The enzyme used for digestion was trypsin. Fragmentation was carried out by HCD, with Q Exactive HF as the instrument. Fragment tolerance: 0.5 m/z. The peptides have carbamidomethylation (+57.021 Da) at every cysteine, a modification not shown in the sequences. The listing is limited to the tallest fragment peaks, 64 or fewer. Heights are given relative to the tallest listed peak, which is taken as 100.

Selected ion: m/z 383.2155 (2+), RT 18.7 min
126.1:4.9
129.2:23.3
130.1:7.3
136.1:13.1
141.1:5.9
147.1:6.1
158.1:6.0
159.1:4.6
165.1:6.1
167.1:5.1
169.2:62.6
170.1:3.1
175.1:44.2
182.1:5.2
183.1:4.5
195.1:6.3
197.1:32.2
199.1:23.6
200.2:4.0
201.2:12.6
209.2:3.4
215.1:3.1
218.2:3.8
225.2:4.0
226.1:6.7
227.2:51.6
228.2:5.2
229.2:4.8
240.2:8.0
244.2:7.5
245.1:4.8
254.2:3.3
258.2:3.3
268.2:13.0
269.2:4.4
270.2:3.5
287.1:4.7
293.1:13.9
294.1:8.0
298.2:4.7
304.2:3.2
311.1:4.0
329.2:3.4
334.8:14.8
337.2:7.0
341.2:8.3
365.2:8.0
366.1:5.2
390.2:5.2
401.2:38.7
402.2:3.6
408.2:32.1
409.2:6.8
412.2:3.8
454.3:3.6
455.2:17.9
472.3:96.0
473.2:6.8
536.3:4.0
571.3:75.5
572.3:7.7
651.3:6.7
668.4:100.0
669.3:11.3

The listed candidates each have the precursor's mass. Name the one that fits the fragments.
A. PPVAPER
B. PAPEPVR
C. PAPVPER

Result: A, PPVAPER. Totals of matched b and y ions: 10 for A, 4 for B and 7 for C.

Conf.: 99%
Assigned peaks: 175.1 is y1, 304.2 is y2, 401.2 is y3, 472.3 is y4, 571.3 is y5, 668.4 is y6, 334.8 is y6 2+, 195.1 is b2, 365.2 is b4, 158.1 is y1-NH3, 287.1 is y2-NH3, 454.3 is y4-H2O, 455.2 is y4-NH3, 651.3 is y6-NH3, 167.1 is a2, 402.2 is y3 iso1, 473.2 is y4 iso1, 572.3 is y5 iso1, 669.3 is y6 iso1